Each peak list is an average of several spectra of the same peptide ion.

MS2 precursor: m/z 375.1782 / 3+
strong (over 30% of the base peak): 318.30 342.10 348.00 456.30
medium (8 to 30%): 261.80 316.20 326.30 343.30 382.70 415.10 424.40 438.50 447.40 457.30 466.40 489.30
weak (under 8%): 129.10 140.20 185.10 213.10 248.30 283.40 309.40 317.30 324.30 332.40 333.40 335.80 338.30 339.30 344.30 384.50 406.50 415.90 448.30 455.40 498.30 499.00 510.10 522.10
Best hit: Q[Gln->pyro-Glu]TM[Oxidation]EIHHTK [0.98]
Mods: cyclisation to pyroglutamate on Q1 and oxidation on M3
Calculated mass: 1122.5128 Da
Explained intensity: 35%
Source protein: Superoxide dismutase [Mn] (sodA, P00448)
Protein positions: 22-30
Ions assigned:
| m/z | ion |
|---|---|
| 213.10 | b2 |
| 248.30 | y2 |
| 261.80 | y4++ |
| 318.30 | y5++ |
| 342.10 | b3-H2O |
| 382.70 | y6++ |
| 447.40 | y7-H2O++ |
| 456.30 | y7++ |
| 489.30 | b4 or b8++ |

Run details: Species of origin: Escherichia coli. Fragmentation by CID. Fragment m/z values are accurate only to about 0.5.